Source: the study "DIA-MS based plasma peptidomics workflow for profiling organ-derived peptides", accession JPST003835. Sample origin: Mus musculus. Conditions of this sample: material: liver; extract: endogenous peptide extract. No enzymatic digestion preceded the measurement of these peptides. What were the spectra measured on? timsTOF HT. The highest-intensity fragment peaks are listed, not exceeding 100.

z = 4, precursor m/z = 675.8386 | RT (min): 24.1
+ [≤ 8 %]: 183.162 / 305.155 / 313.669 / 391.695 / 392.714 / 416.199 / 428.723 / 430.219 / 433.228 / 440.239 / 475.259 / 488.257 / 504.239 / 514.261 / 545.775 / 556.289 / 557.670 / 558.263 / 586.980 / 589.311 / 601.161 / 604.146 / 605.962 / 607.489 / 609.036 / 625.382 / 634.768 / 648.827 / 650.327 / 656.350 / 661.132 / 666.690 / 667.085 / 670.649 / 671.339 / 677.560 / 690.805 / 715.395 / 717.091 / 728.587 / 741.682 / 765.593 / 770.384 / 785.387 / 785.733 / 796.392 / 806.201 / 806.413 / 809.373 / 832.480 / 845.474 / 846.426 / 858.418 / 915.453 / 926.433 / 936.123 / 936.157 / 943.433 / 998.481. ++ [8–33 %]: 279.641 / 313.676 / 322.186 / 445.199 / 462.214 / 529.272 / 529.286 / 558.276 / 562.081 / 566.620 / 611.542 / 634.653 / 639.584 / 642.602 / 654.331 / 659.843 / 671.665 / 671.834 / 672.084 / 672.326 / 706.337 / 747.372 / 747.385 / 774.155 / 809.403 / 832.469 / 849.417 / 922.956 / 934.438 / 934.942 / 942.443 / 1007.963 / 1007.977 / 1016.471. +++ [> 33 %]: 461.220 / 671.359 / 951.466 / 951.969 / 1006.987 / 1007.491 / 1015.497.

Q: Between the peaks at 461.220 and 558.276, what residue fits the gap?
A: Here the gap is 97.056, a match for proline (P) with its residue mass of 97.053.

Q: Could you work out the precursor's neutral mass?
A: In daltons, 2699.325, from (m/z − 1.00728) × 4.

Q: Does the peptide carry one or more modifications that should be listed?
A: Yes, the peptide has oxidation on M1.

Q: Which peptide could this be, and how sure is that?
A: M(+15.99)KANPIQGFSAKWDYDKNEWKK
ID confidence: 99%

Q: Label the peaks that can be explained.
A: y16^2 = 1015.497 | b4 = 461.220 | y15^2 iso1 = 951.969 | y15^2 = 951.466 | y16-17^2 iso1 = 1007.491 | b6 = 671.359 | y16-17^2 = 1006.987 | y13^2 = 849.417 | y14^2 = 922.956 | precursor-64^4 = 659.843 | b5 = 558.276 | y13^3 = 566.620 | y15^3 = 634.653 | b16^2 = 934.942 | y10^2 = 706.337 | b5^2 = 279.641 | b6-17 = 654.331 | y6 = 832.469 | y18^3 = 747.372 | b10^2 = 545.775 | b7-17^2 = 391.695 | b16-17^2 = 926.433 | y19^3 = 785.387 | precursor-18^4 = 671.339 | b20^3 = 809.373 | b8^2 = 428.723 | y11^2 = 770.384 | a4 = 433.228

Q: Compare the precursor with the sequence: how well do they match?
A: theoretical_mz=675.8364; error=+3.2 ppm.

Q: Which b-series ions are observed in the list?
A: b4, b5, b6, b8, b10, b16 and b20.